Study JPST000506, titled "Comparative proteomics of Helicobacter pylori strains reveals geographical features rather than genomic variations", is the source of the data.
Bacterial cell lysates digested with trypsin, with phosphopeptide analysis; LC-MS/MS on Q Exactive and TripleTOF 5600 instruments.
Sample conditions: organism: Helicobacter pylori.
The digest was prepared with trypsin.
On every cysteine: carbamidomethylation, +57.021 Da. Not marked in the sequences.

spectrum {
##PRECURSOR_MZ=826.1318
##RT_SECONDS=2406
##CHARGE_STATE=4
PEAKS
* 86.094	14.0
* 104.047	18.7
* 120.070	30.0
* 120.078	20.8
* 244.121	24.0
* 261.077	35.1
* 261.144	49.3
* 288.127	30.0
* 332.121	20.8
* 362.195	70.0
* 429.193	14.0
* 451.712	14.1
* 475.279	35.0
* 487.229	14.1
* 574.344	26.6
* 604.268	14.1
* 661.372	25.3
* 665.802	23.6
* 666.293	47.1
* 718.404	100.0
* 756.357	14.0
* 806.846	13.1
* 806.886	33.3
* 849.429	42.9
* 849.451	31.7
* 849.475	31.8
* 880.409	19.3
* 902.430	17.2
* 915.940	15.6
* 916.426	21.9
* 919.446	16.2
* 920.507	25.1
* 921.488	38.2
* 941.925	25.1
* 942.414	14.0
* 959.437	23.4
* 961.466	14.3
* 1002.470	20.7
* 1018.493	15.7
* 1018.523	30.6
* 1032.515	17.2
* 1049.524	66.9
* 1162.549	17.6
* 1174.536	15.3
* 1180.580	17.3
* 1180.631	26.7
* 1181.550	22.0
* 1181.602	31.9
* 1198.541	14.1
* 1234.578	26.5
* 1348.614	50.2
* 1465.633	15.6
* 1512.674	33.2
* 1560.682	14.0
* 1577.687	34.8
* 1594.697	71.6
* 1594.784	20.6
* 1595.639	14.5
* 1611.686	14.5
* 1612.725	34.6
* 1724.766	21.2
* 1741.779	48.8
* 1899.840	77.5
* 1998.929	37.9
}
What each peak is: none
Best hit: not identified
Observed mass: 3300.498 Da